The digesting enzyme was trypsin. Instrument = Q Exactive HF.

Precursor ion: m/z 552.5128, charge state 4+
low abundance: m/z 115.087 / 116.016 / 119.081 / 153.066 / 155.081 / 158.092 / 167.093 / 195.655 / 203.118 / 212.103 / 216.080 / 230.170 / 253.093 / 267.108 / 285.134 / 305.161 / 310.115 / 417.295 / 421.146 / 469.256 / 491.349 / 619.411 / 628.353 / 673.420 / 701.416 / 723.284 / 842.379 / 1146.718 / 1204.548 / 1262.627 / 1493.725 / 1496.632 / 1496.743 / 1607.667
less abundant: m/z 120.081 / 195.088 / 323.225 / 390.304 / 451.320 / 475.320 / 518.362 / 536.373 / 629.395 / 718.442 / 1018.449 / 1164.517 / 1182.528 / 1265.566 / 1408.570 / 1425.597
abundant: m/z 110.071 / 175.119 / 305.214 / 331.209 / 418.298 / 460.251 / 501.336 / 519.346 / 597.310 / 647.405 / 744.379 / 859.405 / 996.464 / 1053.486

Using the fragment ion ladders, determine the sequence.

The precursor ion (m/z 552.5128, charge 4+) has a neutral mass of 2206.022 Da.

y ions read from the C-terminal end; the starting point is water plus a proton (19.018):
y1 175.119: +156.101 = R
y? 331.209: +156.090 = possibly R, or G + V
y? 460.251: +129.042 = E
y? 597.310: +137.059 = H
y? 744.379: +147.069 = F
y? 859.405: +115.026 = D
y? 996.464: +137.059 = H
y? 1053.486: +57.022 = G
y? 1182.528: +129.042 = E
Gap from the last y ion to MH+: 1024.50 = residues left unassigned

b-ion series, N-terminus onward, starting at 1.007 (a proton):
b1 418.298: +417.291 = L/I with the terminal +304.21
b2 519.346: +101.048 = T
b3 647.405: +128.059 = Q
b4 718.442: +71.037 = A

The complement of y 1182.528 lies 307.07 from b 718.442: possibly C(+57.02) + M(+15.99)

These singly charged ions give only part of the sequence: [+304.2071]-LTQA<307.07>EGHDFHE<156.090>R. L is written for L/I.

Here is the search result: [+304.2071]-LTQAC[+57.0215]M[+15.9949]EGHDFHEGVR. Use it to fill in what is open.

The gap of 307.07 is C[+57.0215]M[+15.9949], calculated 307.066.
The gap of 156.090 is GV, calculated 156.090.
Total: 2206.022 Da calculated, 2206.022 Da from the precursor.

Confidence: 0.99
Ions assigned:
- y1+, 175.12
- y3+, 331.21
- y4+, 460.25
- y5+, 597.31
- y6+, 744.38
- y7+, 859.41
- y8+, 996.46
- y9+, 1053.49
- y10+, 1182.53
- b1+, 418.30
- b2+, 519.35
- b3+, 647.41
- b4+, 718.44
- y1-NH3+, 158.09
- y7-NH3+, 842.38
- y10-H2O+, 1164.52
- y11-CH4SO+, 1265.57
- y12-CH4SO+, 1425.60
- y13-CH4SO+, 1496.63
- b2-H2O+, 501.34
- b3-H2O+, 629.40
- b4-NH3+, 701.42
- a1+, 390.30
- a2+, 491.35
- a3+, 619.41
- GH-CO internal, 167.09
- GH internal, 195.09
- HD internal, 253.09
- HE internal, 267.11
- FH internal, 285.13
- GHD internal, 310.12
- Imm-H, 110.07
- Imm-F, 120.08
- tag ion, 305.21